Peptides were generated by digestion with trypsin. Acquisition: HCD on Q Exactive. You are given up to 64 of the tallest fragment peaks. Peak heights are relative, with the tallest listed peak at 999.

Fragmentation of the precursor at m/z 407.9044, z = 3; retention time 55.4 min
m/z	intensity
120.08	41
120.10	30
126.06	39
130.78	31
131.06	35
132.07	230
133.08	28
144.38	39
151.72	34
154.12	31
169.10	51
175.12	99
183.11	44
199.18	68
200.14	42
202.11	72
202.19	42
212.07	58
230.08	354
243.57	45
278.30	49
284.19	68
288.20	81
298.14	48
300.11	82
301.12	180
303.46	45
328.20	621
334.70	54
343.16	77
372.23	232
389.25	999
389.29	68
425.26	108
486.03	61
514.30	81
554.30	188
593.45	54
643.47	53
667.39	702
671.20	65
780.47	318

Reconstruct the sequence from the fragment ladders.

Precursor: m/z 407.9044; charge: 3+; neutral mass: 1220.691 Da.

y series, C-terminal end first, starting from the mass of water plus a proton (19.018):
y1 175.12: +156.10 = R
y2 288.20: +113.08 = L/I
y3 425.26: +137.06 = H
y4 554.30: +129.04 = E
y5 667.39: +113.09 = L/I
y6 780.47: +113.08 = L/I
Going from the last y ion to the whole peptide (MH+): 441.23 = an unassigned stretch

Reading, N- to C-terminus: [441.23 Da]LLEHLR (unresolved stretches are given as masses). L = Leu or Ile.

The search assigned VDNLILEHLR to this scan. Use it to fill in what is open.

441.23 = VDNL (calculated 441.222)
The whole peptide comes to 1220.688 Da, against 1220.691 measured.

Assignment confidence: very strong
Annotation: y1 = 175.12 | y2 = 288.20 | y3 = 425.26 | y4 = 554.30 | y5 = 667.39 | y6 = 780.47 | internal DNL = 343.16